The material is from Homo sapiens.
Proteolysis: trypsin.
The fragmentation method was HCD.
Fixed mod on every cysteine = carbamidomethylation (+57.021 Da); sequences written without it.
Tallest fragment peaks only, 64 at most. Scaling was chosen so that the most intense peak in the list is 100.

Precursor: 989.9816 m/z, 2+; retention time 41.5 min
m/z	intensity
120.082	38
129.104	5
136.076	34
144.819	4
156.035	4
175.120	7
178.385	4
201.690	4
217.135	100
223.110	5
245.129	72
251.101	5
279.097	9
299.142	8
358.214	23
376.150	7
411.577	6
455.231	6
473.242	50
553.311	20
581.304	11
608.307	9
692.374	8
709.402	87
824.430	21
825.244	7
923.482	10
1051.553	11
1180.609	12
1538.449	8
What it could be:
* PFLDYYEQVDGVSYRK, probability 99%
PTMs: none; Theoretical neutral mass: 1977.9472 Da; Precursor mass error: +0.7 ppm; Intensity explained: 85%; From protein: Torsin-1B (TOR1B, O14657); Location: 192-207; Observed mass: 1977.949 Da; Residues the ladder does not order: P1-F2, Q8-V9, G11-V12, S13-K16
Peak annotations:
y4 553.311
y6 709.402
y7 824.430
y9 1051.553
y10 1180.609
b2 245.129
b3 358.214
b4 473.242
y1-H2O 129.104
y6-NH3 692.374
b4-H2O 455.231
a2 217.135
internal SY-CO 223.110
internal SY 251.101
internal DY 279.097
immonium F 120.082
immonium Y 136.076